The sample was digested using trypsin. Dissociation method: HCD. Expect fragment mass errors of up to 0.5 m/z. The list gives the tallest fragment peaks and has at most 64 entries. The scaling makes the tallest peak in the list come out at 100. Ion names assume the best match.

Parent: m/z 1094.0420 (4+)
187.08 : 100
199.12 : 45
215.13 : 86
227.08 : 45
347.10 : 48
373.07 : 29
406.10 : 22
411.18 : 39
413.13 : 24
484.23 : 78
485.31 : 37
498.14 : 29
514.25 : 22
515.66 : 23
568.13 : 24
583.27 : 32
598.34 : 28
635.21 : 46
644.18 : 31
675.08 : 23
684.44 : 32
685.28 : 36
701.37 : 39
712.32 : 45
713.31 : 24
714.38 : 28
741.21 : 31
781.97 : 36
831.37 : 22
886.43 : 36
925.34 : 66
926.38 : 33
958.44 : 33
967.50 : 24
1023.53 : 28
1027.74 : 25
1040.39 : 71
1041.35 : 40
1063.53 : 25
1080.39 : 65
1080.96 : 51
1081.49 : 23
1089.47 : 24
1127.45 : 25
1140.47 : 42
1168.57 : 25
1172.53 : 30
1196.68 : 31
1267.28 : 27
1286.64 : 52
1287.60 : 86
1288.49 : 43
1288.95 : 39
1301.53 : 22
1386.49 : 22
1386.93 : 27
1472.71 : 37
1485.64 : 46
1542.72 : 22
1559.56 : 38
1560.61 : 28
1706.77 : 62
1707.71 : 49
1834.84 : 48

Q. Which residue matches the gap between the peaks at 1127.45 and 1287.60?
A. The gap equals 160.15 and corresponds to cysteine (C) with carbamidomethylation, which has a residue mass of 160.03.

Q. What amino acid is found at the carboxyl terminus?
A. It is arginine (R).

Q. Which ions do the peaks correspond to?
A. {"347.10": "y3 +TAR", "484.23": "y4 +H", "583.27": "y5 +V", "712.32": "y6 +E", "406.10": "y7^2+ +V", "925.34": "y8 +N", "1040.39": "y9 +D", "1286.64": "y11 +FV", "1472.71": "y12 +W", "1559.56": "y13 +S", "1706.77": "y14 +F", "1834.84": "y15 +Q", "967.50": "y16^2+ +V", "215.13": "b2 +TL", "701.37": "b7", "514.25": "b10^2+ +PEV", "1127.45": "b11 +T", "1287.60": "b12 +C(+57.02)", "1542.72": "y13-17", "411.18": "b4-18", "498.14": "b5-18", "187.08": "a2", "1023.53": "y9-17 or y27-18^3+", "1089.47": "precursor-18^4+", "713.31": "y6 isotope", "926.38": "y8 isotope", "1041.35": "y9 isotope", "1288.49": "b12 isotope", "1560.61": "y13 isotope", "1707.71": "y14 isotope"}

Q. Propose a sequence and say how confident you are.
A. TLTISGKPEVTC(+57.02)VVVDVGQDDPEVQFSWFVDNVEVHTAR, 0.99

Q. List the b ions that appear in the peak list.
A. b2, b7, b10, b11 and b12.

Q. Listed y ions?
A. y3, y4, y5, y6, y7, y8, y9, y11, y12, y13, y14, y15 and y16.